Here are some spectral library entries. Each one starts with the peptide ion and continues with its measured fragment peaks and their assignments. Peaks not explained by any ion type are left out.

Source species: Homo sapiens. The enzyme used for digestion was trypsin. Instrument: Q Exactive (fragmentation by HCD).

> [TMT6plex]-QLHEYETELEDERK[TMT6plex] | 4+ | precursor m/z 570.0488
136.076,18 imm Y
230.170,41 intact tag
231.097,7 internal ET
265.118,13 internal EY-CO
266.692,17 y2(2+)
293.113,10 internal EY
304.689,60 b3(2+)
322.208,6 y3-H2O(2+)
330.233,13 a1
331.213,84 y3(2+)
358.228,72 b1
369.210,52 b4(2+)
376.275,23 y1
443.318,15 a2
450.743,13 b5(2+)
471.313,100 b2
509.789,16 y6(2+)
515.263,14 b6(2+)
556.783,10 b7-H2O(2+)
565.790,8 b7(2+)
574.311,11 y7(2+)
580.377,9 a3
608.371,24 b3
621.302,5 b8-H2O(2+)
624.835,27 y8(2+)
680.349,9 y9-H2O(2+)
689.356,28 y9(2+)
737.413,13 b4
759.418,6 y4-NH3
770.888,32 y10(2+)
826.903,5 y11-NH3(2+)
835.409,16 y11(2+)
Estimated confidence: firm

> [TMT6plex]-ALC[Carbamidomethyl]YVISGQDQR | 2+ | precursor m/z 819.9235
136.076,3 imm Y
158.093,3 y1-NH3
175.119,15 y1
230.170,44 intact tag
244.094,4 internal QD
273.212,18 a1
285.167,6 y2-H2O
286.151,17 y2-NH3
301.207,38 b1
303.178,100 y2
386.297,9 a2
414.291,17 b2
423.170,5 internal C[Carbamidomethyl]YV
437.186,5 internal LC[Carbamidomethyl]Y
546.327,9 a3
574.322,28 b3
603.286,5 y5
690.315,8 y6
709.388,10 a4
737.386,36 b4
803.401,12 y7
808.458,9 a5
836.454,28 b5
902.467,8 y8
949.540,19 b6
1036.569,7 b7
1065.531,9 y9
1225.562,11 y10
1336.671,12 b10
1338.644,11 y11
Estimated confidence: firm